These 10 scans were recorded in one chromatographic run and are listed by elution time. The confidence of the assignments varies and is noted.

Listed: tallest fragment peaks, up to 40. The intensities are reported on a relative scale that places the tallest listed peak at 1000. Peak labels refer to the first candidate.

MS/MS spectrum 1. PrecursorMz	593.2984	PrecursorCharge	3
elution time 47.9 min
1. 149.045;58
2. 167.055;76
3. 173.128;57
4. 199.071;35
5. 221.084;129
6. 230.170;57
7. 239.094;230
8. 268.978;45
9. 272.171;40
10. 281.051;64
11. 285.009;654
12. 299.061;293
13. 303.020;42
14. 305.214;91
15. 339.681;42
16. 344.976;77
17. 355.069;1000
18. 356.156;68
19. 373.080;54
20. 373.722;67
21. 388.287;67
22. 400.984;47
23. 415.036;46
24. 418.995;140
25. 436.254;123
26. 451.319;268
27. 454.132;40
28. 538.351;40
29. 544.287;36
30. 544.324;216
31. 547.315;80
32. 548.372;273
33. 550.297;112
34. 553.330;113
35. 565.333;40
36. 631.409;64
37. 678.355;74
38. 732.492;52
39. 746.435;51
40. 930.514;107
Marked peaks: 451.319 y1 +K[TMTpro]; 548.372 y2 +P; 436.254 b1 +[TMTpro]-M; 550.297 b2 +N; 678.355 b3 +Q; 631.409 y3-H3PO4; 746.435 y4-H3PO4; 373.722 y4-H3PO4^2; 305.214 intact tag
Peptide: [TMTpro]-MNQQGADT[Phospho]PK[TMTpro]
Confidence in the match: very strong, 99%
Intensity explained: 22%; Backbone bonds with an ion: 5 of 9; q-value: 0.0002

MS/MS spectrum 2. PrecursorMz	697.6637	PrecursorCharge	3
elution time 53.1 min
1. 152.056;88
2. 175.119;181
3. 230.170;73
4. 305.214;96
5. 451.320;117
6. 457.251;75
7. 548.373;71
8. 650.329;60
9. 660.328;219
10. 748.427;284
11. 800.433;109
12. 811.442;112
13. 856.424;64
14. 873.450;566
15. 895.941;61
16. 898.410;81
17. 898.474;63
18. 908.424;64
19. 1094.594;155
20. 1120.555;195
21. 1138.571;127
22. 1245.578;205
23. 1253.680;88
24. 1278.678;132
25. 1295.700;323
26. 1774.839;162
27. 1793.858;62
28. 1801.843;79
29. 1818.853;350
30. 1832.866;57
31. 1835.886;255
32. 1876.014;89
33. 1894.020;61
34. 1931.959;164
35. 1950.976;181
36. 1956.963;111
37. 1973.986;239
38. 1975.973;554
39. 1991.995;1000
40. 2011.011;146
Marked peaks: 175.119 y1 +R; 660.328 y5; 873.450 y7 +GR; 748.427 b4; 856.424 y7-NH3; 1245.578 y11-H3PO4; 898.410 b5-NH3; 1120.555 b8-H3PO4; 1818.853 b14-H3PO4; 305.214 intact tag
Peptide: [TMTpro]-ARTDS[Phospho]TSDGRPAWMR
Confidence in the match: weak, 50%
Close rivals: [TMTpro]-ARTDST[Phospho]SDGRPAWMR - very weak, 20%; [TMTpro]-ARTDSTS[Phospho]DGRPAWMR - very weak, 15%

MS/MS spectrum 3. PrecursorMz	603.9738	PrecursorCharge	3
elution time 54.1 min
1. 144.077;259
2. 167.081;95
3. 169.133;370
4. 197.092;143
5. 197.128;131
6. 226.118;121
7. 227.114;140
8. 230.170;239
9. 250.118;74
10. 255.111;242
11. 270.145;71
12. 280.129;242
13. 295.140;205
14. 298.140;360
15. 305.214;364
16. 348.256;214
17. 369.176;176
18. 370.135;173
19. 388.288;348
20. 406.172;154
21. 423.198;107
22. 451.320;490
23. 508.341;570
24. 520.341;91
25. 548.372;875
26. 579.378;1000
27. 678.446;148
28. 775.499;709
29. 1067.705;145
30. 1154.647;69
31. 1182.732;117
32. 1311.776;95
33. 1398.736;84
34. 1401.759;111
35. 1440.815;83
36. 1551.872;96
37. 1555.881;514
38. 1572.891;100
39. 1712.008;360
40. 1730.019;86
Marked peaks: 451.320 y1 +K[TMTpro]; 508.341 y2 +G; 579.378 y3 +A; 678.446 y4 +V; 775.499 y5 +P; 197.092 b2-H2O; 298.140 b3-H2O; 369.176 b4-H2O; 305.214 intact tag
Peptide: [Acetyl]-ATTAQQS[Phospho]PQPVAGK[TMTpro]
Confidence in the match: moderate, 65%
Close rivals: [Acetyl]-AT[Phospho]TAQQSPQPVAGK[TMTpro] - very weak, 15%; [Acetyl]-ATT[Phospho]AQQSPQPVAGK[TMTpro] - very weak, 5%

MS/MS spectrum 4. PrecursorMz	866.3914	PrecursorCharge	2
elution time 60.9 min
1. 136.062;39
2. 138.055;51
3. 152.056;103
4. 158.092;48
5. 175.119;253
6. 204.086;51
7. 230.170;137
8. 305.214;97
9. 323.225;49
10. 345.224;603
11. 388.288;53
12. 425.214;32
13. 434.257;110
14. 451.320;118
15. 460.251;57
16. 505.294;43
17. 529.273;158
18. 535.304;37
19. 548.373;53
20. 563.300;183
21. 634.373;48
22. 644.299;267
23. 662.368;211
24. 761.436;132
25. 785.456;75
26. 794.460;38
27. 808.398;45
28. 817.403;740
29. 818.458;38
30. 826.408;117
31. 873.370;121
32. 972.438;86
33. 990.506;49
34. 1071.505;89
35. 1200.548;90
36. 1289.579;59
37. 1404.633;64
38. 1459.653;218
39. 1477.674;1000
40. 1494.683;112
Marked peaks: 175.119 y1 +R; 345.224 y3 +GL; 460.251 y4 +D; 434.257 b1 +[TMTpro]-E; 563.300 b2 +E; 662.368 b3 +V; 761.436 b4 +V; 818.458 b5 +G; 990.506 b7 +GD; 158.092 y1-NH3; 529.273 y5-H3PO4; 644.299 y6-H3PO4; 873.370 y9-H3PO4; 972.438 y10-H3PO4; 1071.505 y11-H3PO4; 1200.548 y12-H3PO4; 1289.579 b10-H3PO4; 535.304 a2; 634.373 a3; 817.403 parent-H3PO4^2; 305.214 intact tag
Peptide: [TMTpro]-EEVVGGDDS[Phospho]DGLR
Confidence in the match: very strong, 99%
Intensity explained: 59%; Backbone bonds with an ion: 9 of 12; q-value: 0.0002

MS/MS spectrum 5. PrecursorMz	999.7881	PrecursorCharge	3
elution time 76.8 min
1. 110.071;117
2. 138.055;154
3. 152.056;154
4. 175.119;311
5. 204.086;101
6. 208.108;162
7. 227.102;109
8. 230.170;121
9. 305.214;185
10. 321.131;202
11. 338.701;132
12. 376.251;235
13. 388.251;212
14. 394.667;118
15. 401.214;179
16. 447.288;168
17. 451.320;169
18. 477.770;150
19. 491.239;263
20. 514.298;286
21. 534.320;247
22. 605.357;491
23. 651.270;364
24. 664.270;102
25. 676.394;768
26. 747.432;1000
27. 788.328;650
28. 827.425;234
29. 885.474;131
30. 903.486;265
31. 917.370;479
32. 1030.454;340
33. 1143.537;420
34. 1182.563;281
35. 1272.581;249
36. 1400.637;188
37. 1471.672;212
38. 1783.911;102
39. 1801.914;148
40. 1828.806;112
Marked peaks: 175.119 y1 +R; 401.214 y3 +PE; 514.298 y4 +I; 827.425 y7 +PTD; 1182.563 y10 +PEE; 305.214 intact tag
Peptide: [TMTpro]-T[Phospho]PSDLDSTGNSLNEPEEPTDIPER
Confidence in the match: weak, 50%
Close rivals: [TMTpro]-TPS[Phospho]DLDSTGNSLNEPEEPTDIPER - very weak, 5%

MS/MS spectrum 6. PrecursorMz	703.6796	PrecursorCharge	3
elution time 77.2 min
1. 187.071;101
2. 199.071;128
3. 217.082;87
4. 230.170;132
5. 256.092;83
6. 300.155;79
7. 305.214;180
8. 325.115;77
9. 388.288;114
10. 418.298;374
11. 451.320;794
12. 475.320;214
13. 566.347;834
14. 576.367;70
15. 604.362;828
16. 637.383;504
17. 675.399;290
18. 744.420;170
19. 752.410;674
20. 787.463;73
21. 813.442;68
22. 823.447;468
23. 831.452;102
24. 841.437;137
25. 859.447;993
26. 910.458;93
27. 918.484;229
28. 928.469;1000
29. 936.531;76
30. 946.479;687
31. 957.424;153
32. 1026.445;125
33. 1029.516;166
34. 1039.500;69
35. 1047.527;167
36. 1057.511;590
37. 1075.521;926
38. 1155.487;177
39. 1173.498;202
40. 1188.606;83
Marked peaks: 451.320 y1 +K[TMTpro]; 566.347 y2 +D; 637.383 y3 +A; 752.410 y4 +D; 823.447 y5 +A; 936.531 y6 +L; 418.298 b1 +[TMTpro]-L; 475.320 b2 +G; 604.362 b3 +E; 675.399 b4 +A; 957.424 b6 +S[Phospho]D; 1173.498 b8 +SE; 744.420 b5-H3PO4; 859.447 b6-H3PO4; 946.479 b7-H3PO4; 1026.445 b7-H2O; 1075.521 b8-H3PO4; 1155.487 b8-H2O; 1188.606 b9-H3PO4; 576.367 a3; 187.071 int GE; 199.071 int SE-H2O; 217.082 int SE; 300.155 int LAD; 305.214 intact tag
Peptide: [TMTpro]-LGEAS[Phospho]DSELADADK[TMTpro]
Confidence in the match: very strong, 99%
Intensity explained: 75%; Backbone bonds with an ion: 11 of 13

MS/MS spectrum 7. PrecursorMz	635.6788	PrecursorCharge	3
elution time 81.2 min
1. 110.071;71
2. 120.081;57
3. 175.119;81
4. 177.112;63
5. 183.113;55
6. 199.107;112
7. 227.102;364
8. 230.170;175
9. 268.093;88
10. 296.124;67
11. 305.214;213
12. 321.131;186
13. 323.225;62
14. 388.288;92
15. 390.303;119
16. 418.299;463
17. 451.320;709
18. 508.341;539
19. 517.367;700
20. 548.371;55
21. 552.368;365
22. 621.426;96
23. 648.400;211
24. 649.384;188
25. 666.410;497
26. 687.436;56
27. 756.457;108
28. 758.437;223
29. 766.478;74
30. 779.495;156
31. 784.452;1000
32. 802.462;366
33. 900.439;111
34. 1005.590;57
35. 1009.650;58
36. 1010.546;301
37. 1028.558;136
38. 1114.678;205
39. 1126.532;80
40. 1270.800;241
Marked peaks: 451.320 y1 +K[TMTpro]; 552.368 y2 +T; 666.410 y3 +N; 779.495 y4 +I; 1005.590 y6 +PE; 418.299 b1 +[TMTpro]-L; 517.367 b2 +V; 900.439 b5 +TS[Phospho]D; 1126.532 b7 +PE; 648.400 y3-H2O; 649.384 y3-NH3; 687.436 b4-H3PO4; 802.462 b5-H3PO4; 1028.558 b7-H3PO4; 390.303 a1; 199.107 int PE-CO; 227.102 int PE; 305.214 intact tag
Peptide: [TMTpro]-LVTS[Phospho]DPEINTK[TMTpro]
Confidence in the match: moderate, 70%
Close rivals: [TMTpro]-LVT[Phospho]SDPEINTK[TMTpro] - very weak, 30%

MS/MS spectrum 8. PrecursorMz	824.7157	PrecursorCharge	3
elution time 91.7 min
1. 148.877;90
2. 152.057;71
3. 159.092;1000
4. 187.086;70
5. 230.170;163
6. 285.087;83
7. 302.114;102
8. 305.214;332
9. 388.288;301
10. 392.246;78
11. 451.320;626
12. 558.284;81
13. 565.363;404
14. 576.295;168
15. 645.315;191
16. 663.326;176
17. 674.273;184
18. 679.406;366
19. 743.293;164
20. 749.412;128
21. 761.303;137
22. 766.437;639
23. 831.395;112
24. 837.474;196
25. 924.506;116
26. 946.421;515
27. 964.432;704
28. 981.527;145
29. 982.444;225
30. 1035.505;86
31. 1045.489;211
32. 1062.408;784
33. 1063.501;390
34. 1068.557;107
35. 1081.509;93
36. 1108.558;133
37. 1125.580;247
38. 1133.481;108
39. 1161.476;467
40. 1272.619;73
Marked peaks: 451.320 y1 +K[TMTpro]; 565.363 y2 +N; 679.406 y3 +N; 766.437 y4 +S; 837.474 y5 +A; 924.506 y6 +S; 981.527 y7 +G; 1068.557 y8 +S; 1125.580 y9 +G; 392.246 b1 +[TMTpro]-S; 674.273 b3 +S[Phospho]D; 761.303 b4 +S; 1062.408 b6 +WD; 1161.476 b7 +V; 749.412 y4-NH3; 1108.558 y9-NH3; 576.295 b3-H3PO4; 663.326 b4-H3PO4; 743.293 b4-H2O; 964.432 b6-H3PO4; 1063.501 b7-H3PO4; 1133.481 a7; 302.114 int WD; 159.092 immonium W; 305.214 intact tag
Peptide: [TMTpro]-SS[Phospho]DSWDVWGSGSASNNK[TMTpro]
Confidence in the match: strong, 95%
Intensity explained: 77%; Backbone bonds with an ion: 14 of 16; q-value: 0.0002

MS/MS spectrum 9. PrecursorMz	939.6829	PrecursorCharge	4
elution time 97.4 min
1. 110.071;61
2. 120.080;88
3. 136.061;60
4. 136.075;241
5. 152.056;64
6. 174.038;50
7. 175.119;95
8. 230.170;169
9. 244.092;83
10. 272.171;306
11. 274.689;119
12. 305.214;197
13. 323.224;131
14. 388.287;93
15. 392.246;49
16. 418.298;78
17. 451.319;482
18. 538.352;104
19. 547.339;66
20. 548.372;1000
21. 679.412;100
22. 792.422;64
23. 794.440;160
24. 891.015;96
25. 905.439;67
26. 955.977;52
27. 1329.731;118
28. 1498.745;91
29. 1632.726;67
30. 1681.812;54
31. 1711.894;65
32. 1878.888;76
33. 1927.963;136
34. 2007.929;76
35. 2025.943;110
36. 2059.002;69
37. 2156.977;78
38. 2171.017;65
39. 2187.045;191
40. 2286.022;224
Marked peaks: 451.319 y1 +K[TMTpro]; 548.372 y2 +P; 274.689 y2^2; 679.412 y3 +M; 794.440 y4 +D; 418.298 b1 +[TMTpro]-L; 547.339 b2 +E; 1498.745 b10; 1329.731 b9-H3PO4; 1681.812 b12-H3PO4; 905.439 b13-H3PO4^2; 2025.943 b15-H3PO4; 2156.977 b16-H3PO4; 2286.022 b17-H3PO4; 244.092 int QD; 136.075 immonium Y; 305.214 intact tag
Peptide: [TMTpro]-LEET[Phospho]EVRSVAS[Phospho]NQSEMEYSSLQDMPK[TMTpro]
Confidence in the match: weak, 50%
Close rivals: [TMTpro]-LEETEVRS[Phospho]VAS[Phospho]NQSEMEYSSLQDMPK[TMTpro] - weak, 45%

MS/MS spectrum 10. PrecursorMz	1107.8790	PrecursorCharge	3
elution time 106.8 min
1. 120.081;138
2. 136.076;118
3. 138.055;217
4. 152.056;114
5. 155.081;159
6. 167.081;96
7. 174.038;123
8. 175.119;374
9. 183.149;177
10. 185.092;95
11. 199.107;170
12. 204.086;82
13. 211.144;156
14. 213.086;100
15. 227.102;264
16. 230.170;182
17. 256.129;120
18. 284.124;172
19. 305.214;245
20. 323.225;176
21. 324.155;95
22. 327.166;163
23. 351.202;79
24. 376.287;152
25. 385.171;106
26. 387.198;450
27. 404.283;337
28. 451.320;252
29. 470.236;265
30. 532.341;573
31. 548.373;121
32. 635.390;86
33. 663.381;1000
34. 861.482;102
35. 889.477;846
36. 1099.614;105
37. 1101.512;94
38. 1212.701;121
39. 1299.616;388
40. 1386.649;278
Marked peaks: 175.119 y1 +R; 387.198 y3 +PD; 404.283 b1 +[TMTpro]-V; 532.341 b2 +Q; 663.381 b3 +M; 889.477 b5 +PE; 1099.614 b7 +PL; 1212.701 b8 +L; 470.236 y4-H3PO4; 1101.512 y10-H3PO4; 1299.616 y12-H3PO4; 1386.649 y13-H3PO4; 376.287 a1; 635.390 a3; 861.482 a5; 155.081 int GP; 167.081 int SP-H2O; 183.149 int PL-CO; 185.092 int SP; 199.107 int PT; 211.144 int PL; 213.086 int PD; 227.102 int PE; 256.129 int TGP; 284.124 int GPE; 324.155 int PEP; 385.171 int TGPE; 305.214 intact tag
Peptide: [TMTpro]-VQMPEPLLTGPEIQSPTSTEQSVT[Phospho]PDR
Confidence in the match: strong, 85%
Intensity explained: 80%; Backbone bonds with an ion: 8 of 26

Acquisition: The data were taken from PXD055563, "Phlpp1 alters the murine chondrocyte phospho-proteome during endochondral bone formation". Sampled organism(s): Mus musculus. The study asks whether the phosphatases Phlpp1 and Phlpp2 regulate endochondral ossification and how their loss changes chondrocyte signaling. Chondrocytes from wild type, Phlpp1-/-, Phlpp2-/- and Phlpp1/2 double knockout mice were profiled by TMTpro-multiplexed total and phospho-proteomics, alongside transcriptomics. Sample details: material: chondrocytes; extract: phosphopeptide enriched (Fe-NTA); fraction: 09. Enzymatic digestion was performed using trypsin. Instrument | Orbitrap Fusion Lumos.